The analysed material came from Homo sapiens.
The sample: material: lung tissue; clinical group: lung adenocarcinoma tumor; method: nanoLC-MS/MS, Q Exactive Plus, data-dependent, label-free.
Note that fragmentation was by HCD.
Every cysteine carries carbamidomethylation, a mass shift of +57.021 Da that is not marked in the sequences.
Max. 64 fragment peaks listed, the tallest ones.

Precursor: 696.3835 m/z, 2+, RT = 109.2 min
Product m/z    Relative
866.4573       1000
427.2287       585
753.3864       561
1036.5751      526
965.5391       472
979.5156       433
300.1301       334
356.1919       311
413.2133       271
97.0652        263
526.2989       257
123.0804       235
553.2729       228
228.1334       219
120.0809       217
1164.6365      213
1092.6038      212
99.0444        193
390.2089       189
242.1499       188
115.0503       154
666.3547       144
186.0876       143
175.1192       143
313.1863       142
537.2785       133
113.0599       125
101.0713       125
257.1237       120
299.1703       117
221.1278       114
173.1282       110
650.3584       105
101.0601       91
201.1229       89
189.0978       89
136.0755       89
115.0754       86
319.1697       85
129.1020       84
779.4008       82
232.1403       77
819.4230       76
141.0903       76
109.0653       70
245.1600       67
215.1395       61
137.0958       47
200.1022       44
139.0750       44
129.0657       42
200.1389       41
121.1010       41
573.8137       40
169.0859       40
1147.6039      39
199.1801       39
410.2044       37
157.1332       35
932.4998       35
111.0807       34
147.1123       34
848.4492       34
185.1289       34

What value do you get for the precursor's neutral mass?
1390.752 Da, which is the difference m/z − 1.00728 multiplied by 2.

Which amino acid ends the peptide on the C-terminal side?
Arginine, i.e. R.

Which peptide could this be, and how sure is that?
{"[Carbamyl]-AIQAVLSLYASGR": "99%"}

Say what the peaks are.
| m/z | ion |
|---|---|
| 175.1192 | y1 |
| 232.1403 | y2 |
| 319.1697 | y3 |
| 390.2089 | y4 |
| 553.2729 | y5 |
| 666.3547 | y6 |
| 753.3864 | y7 |
| 965.5391 | y9 |
| 1036.5751 | y10 |
| 1164.6365 | y11 |
| 115.0503 | b1 |
| 228.1334 | b2 |
| 356.1919 | b3 |
| 427.2287 | b4 |
| 526.2989 | b5 |
| 1147.6039 | y11-NH3 |
| 573.8137 | y11-H2O^2 |
| 410.2044 | b4-NH3 |
| 200.1389 | a2 |
| 173.1282 | int. LS-CO |
| 200.1022 | int. QA |
| 201.1229 | int. LS |
| 242.1499 | int. IQ |
| 299.1703 | int. QAV |
| 313.1863 | int. IQA |
| 101.0713 | Imm-Q |
| 136.0755 | Imm-Y |

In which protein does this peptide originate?
Actin, cytoplasmic 2 (ACTG1, P63261), residues 135 to 147 (shared; other genes: 6).

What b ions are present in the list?
b1, b2, b3, b4 and b5.

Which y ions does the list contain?
y1, y2, y3, y4, y5, y6, y7, y9, y10 and y11.